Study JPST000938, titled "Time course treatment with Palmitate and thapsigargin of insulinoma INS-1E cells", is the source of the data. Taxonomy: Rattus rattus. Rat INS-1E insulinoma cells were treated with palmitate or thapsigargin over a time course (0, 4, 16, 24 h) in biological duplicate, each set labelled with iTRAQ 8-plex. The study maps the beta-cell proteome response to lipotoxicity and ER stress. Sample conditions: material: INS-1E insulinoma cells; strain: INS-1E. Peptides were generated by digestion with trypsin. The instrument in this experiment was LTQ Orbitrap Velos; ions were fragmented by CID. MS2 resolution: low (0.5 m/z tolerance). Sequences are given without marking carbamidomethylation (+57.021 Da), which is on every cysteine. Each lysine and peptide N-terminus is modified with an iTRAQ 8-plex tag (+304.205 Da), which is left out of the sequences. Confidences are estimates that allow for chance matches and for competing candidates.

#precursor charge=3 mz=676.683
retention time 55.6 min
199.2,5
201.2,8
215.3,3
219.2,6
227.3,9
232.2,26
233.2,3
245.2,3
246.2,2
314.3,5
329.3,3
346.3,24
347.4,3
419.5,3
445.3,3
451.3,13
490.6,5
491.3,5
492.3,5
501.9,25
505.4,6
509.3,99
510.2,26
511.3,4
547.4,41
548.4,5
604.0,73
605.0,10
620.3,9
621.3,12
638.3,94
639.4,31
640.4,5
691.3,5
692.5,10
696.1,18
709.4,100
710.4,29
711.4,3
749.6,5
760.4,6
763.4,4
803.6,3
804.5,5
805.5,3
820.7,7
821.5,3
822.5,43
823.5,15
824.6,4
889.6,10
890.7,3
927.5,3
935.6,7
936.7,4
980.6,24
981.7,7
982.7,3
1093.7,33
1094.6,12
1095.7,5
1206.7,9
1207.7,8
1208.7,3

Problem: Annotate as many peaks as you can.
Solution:
* 215.3 = y2-NH3
* 232.2 = y2
* 346.3 = y3
* 491.3 = y4-H2O
* 492.3 = y4-NH3
* 505.4 = b2
* 509.3 = y4
* 510.2 = y4 M+1
* 547.4 = b7^2
* 604.0 = b8^2
* 620.3 = b3 or y5-H2O
* 621.3 = y5-NH3
* 638.3 = y5
* 639.4 = y5 M+1
* 691.3 = y6-H2O
* 692.5 = y6-NH3
* 696.1 = b10^2 or y12-H2O^2
* 709.4 = y6
* 710.4 = y6 M+1
* 749.6 = b4
* 760.4 = b11^2
* 820.7 = b5
* 821.5 = b5 M+1
* 822.5 = y7
* 823.5 = y7 M+1
* 927.5 = b14^2
* 935.6 = y8
* 936.7 = y8 M+1
* 980.6 = b6
* 981.7 = b6 M+1
* 1093.7 = b7
* 1094.6 = b7 M+1
* 1206.7 = b8
* 1207.7 = b8 M+1

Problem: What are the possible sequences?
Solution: TVDEACLLLAEYNGR (secure)

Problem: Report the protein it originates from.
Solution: Regulation of nuclear pre-mRNA domain-containing protein (Rprd1b, B5DEK0, Rattus norvegicus), residues 229 to 243 (other genes whose proteins hold it: 1).

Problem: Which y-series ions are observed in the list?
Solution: y2, y3, y4, y5, y6, y7 and y8.

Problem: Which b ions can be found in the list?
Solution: b2, b4, b5, b6, b7, b8, b11 and b14.